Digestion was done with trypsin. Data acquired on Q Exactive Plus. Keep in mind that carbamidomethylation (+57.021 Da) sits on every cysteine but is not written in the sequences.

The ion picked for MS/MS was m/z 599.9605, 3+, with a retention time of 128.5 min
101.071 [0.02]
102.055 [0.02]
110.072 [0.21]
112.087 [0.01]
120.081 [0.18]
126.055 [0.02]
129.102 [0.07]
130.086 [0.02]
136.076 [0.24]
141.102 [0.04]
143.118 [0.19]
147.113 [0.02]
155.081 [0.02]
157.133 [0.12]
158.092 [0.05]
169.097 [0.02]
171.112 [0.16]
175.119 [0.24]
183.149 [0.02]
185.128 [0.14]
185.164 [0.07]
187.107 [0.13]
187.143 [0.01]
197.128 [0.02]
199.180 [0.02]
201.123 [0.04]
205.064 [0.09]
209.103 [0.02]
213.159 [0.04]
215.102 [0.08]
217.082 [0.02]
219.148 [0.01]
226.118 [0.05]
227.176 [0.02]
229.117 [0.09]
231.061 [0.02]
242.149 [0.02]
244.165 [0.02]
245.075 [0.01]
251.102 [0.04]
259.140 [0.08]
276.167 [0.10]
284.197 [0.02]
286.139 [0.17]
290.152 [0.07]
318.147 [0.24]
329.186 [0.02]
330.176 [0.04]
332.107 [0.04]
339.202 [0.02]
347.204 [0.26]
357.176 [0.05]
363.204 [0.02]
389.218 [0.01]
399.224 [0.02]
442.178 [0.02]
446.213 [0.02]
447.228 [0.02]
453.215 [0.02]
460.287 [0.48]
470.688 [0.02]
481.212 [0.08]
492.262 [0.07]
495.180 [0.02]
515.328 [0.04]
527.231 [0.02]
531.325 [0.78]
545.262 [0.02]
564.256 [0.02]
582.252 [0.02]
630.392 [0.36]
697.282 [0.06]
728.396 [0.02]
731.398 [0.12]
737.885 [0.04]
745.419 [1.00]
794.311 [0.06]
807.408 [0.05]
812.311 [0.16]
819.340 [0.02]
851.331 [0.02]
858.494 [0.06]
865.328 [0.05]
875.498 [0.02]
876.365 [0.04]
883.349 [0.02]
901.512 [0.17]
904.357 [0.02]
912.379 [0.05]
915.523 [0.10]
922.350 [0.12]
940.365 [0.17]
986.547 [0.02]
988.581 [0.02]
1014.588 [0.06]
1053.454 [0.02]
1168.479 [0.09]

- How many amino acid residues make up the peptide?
  The peptide is 17 residues long.

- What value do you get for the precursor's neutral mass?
  A neutral mass of 1796.860 Da follows from (m/z − 1.00728) × 3.

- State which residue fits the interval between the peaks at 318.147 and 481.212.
  A residue mass of 163.063, that of tyrosine (Y), matches the observed gap of 163.065.

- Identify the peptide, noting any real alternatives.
  #1 M[Oxidation]GLYTDDAGIDVALATR | 0.99

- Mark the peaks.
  {"y1+ +R": 175.119, "y2+ +T": 276.167, "y3+ +A": 347.204, "y4+ +L": 460.287, "y5+ +A": 531.325, "y6+ +V": 630.392, "y7+ +D": 745.419, "y9+ +GI": 915.523, "b2+ +M[Oxidation]G": 205.064, "b3+ +L": 318.147, "b4+ +Y": 481.212, "b5+ +T": 582.252, "b6+ +D": 697.282, "b7+ +D": 812.311, "b8+ +A": 883.349, "b9+ +G": 940.365, "b10+ +I": 1053.454, "b11+ +D": 1168.479, "y1-NH3+": 158.092, "y2-NH3+": 259.140, "y3-NH3+": 330.176, "y7-NH3+": 728.396, "a3+": 290.152, "a4+": 453.215, "a9+": 912.379, "GL-CO internal": 143.118, "AL-CO internal": 157.133, "GL internal": 171.112, "AL internal": 185.128, "DV-CO internal": 187.107, "ID-CO internal": 201.123, "DV internal": 215.102, "TD internal": 217.082, "ID internal": 229.117, "DD internal": 231.061, "AGI internal": 242.149, "VAL internal": 284.197, "GID internal": 286.139, "TDD internal": 332.107, "DAGI internal": 357.176, "IDVA internal": 399.224, "R-NH3 immonium": 112.087, "Y immonium": 136.076}

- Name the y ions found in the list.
  y1, y2, y3, y4, y5, y6, y7 and y9.

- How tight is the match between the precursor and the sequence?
  Against the calculated m/z of 599.9611, the error is -1.0 ppm.

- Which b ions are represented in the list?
  b2, b3, b4, b5, b6, b7, b8, b9, b10 and b11.

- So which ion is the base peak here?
  m/z 745.419 is identified as y7+, representing the last 7 residues (DVALATR), charge 1+.